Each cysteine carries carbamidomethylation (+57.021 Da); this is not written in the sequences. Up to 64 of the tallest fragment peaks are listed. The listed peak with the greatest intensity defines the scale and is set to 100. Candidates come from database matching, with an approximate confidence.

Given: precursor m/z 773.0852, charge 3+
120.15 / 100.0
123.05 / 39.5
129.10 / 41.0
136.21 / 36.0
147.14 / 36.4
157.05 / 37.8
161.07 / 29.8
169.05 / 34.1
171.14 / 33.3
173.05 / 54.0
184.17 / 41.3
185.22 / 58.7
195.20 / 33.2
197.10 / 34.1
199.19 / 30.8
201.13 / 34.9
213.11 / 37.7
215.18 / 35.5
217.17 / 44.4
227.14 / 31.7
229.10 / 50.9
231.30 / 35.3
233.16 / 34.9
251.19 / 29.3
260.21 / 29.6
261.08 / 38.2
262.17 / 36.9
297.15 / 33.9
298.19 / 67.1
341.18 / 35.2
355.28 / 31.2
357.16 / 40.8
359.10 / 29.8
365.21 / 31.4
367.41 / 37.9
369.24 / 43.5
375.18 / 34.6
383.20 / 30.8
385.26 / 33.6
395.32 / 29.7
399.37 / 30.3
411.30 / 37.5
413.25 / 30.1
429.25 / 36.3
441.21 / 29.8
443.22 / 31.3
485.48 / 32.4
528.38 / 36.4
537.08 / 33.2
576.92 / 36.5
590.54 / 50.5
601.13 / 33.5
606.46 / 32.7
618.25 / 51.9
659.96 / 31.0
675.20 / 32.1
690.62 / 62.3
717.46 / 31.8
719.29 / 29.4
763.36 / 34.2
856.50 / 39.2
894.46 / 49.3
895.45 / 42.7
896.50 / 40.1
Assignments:
* 120.15 = imm F
* 618.25 = b11^2
* 590.54 = y10^2
* 894.46 = b8
* 856.50 = y7 or b15^2
* 147.14 = y1
* 136.21 = imm Y
* 606.46 = y5
* 675.20 = b12^2
* 719.29 = y6
ID: KSFYPGTIPFPLLHIDTGWK
P(correct): 0.99
Elemental formula: C114H165N25O27 | Intensity explained: 19% | Cleavages seen: 7 of 19 | Neutral mass: 2316.234 Da

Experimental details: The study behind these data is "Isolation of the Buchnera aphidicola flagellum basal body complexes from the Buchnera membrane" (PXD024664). Origin (species): Buchnera aphidicola str. APS (Acyrthosiphon pisum). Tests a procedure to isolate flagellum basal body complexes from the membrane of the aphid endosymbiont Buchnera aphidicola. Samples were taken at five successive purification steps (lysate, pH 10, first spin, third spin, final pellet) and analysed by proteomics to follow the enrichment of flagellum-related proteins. Recorded for this sample: strain: APS (symbiont of Acyrthosiphon pisum); material: Buchnera cells isolated from pea aphids; host: Acyrthosiphon pisum line LSR1, 4th instar. The protease used was trypsin. Data acquired on Orbitrap Fusion. Fragment tolerance: 0.5 m/z.